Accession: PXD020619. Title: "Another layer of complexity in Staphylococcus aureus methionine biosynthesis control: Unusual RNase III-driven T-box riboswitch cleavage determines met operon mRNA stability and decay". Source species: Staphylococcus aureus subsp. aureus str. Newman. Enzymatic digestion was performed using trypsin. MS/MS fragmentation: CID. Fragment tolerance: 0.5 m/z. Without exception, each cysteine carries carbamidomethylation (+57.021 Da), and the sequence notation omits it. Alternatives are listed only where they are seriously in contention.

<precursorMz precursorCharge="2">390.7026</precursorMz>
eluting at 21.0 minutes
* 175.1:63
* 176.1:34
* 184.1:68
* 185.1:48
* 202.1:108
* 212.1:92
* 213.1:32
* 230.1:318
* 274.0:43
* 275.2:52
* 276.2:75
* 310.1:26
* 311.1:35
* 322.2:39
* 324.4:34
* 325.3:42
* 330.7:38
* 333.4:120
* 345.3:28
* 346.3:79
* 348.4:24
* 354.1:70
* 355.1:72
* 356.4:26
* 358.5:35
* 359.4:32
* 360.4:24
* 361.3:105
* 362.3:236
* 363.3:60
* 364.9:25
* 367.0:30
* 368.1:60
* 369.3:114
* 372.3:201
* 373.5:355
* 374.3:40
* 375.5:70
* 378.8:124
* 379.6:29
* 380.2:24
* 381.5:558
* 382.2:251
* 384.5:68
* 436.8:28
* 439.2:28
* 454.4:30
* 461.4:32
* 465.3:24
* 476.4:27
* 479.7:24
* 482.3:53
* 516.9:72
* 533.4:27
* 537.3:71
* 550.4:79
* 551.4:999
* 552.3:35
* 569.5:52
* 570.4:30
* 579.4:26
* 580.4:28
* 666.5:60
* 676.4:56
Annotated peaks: y3 = 325.3, y4 = 454.4, y5 = 551.4, y6 = 666.5, b2 = 230.1, b3-NH3 = 310.1, b4-NH3 = 439.2, a2 = 202.1, y2 or b2-H2O = 212.1, parent-H2O++ = 381.5
Suggested sequence: NDPELGK(+8) [99%]
PTMs: a heavy SILAC label on K7 | Molecular formula: C26[13C]6H53N7[15N]2O13 | Monoisotopic mass: 779.3905 Da | Intensity explained: 39% | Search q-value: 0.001 | Protein match: Phosphoglycerate kinase (pgk, A6QF82) | Protein positions: 131-137 | Organism: Staphylococcus aureus | Measured neutral mass: 779.391 Da